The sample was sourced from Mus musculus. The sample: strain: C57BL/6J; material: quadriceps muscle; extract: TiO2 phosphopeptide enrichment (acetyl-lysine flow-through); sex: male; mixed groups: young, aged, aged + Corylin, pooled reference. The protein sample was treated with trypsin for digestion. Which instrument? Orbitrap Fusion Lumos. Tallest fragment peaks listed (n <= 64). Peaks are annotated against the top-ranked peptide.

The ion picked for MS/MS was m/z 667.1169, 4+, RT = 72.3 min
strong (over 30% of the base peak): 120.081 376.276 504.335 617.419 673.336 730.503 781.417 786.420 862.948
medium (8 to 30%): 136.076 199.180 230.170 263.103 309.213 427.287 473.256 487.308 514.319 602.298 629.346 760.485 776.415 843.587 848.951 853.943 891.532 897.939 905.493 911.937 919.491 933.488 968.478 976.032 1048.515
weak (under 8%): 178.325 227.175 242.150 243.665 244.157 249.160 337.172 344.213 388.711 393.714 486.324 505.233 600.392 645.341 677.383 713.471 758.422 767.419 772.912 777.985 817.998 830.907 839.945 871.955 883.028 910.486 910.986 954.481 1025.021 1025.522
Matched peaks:
  376.276 y1+ +K(tmt)
  504.335 y2+ +Q
  617.419 y3+ +L
  309.213 y3++
  730.503 y4+ +I
  843.587 y5+ +I
  344.213 b1+ +(tmt)-N
  473.256 b2+ +E
  602.298 b3+ +E
  673.336 b4+ +A
  786.420 b5+ +I
  933.488 b6+ +F
  1048.515 b7+ +D
  911.937 b11++
  968.478 b12++ +I
  1025.021 b13++ +I
  486.324 y2-H2O+
  487.308 y2-NH3+
  244.157 y2-NH3++
  600.392 y3-NH3+
  713.471 y4-NH3+
  760.485 y9-H3PO4++
  817.998 y10-H3PO4++
  891.532 y11-H3PO4++
  781.417 b10-H3PO4++
  862.948 b11-H3PO4++
  919.491 b12-H3PO4++
  976.032 b13-H3PO4++
  645.341 a4+
  758.422 a5+
  905.493 a6+
  199.180 int(II-CO)
  227.175 int(II)
  242.150 int(LQ)
  263.103 int(FD)
  120.081 imm F
  136.076 imm Y
  230.170 tag ion
  1025.522 b13++ M+1
Candidates, best first:
#1 (tmt)-NEEAIFDSS(ph)K(tmt)YIILQK(tmt), 70%
#2 (tmt)-NEEAIFDS(ph)SK(tmt)YIILQK(tmt), 30%
These differ only in where the modification sits.
Protein match: Titin (Ttn, A2ASS6)
Observed mass: 2664.438 Da